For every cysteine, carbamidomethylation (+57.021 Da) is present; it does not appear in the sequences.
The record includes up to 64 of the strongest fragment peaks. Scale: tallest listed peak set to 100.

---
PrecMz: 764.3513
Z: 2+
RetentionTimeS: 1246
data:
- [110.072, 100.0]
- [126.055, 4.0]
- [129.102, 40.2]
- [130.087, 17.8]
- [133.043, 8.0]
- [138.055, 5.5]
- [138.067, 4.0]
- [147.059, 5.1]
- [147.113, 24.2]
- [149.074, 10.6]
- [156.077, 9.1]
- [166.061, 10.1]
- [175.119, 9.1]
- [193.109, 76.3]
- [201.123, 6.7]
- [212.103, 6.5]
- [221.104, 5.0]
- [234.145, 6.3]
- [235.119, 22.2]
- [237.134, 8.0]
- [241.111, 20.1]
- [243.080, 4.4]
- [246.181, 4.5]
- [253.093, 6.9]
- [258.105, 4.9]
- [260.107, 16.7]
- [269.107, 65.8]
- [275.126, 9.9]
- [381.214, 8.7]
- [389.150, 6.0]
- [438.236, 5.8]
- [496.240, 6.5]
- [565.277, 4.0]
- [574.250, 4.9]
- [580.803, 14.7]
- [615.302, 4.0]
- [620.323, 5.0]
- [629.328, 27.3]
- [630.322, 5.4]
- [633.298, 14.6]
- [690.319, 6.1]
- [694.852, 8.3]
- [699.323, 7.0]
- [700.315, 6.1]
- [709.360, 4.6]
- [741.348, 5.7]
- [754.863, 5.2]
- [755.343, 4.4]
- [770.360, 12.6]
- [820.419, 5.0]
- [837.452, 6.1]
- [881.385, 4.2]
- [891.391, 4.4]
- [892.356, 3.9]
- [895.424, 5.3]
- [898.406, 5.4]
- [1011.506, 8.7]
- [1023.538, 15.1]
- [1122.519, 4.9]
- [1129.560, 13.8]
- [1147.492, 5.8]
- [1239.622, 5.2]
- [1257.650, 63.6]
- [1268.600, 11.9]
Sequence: MQEQLQHHDFSK (99%)
Mods: none
Calculated monoisotopic mass: 1526.6936 Da
Matched intensity: 37%
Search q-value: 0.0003
From protein: Dynamin family protein (M513_10389, A0A085LUW3)
Taxon: Trichuris suis
Precursor neutral mass: 1526.688 Da
Stretches of unproven order: M1-Q2
Explained peaks:
110.072,Imm-H
129.102,y1-H2O
130.087,y1-NH3
147.113,y1
234.145,y2
243.080,b2-NH3
260.107,b2
381.214,y3
389.150,b3
496.240,y4
574.250,b9²⁺
633.298,y5
690.319,y11-NH3²⁺
755.343,prec-H2O²⁺
770.360,y6
881.385,y7-NH3
898.406,y7
1011.506,y8
1122.519,y9-NH3
1147.492,b9
1268.600,y10

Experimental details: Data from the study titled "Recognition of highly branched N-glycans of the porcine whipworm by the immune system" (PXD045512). This one is from Trichuris suis. Enzymatic digestion was performed using trypsin. Note that the instrument was Q Exactive.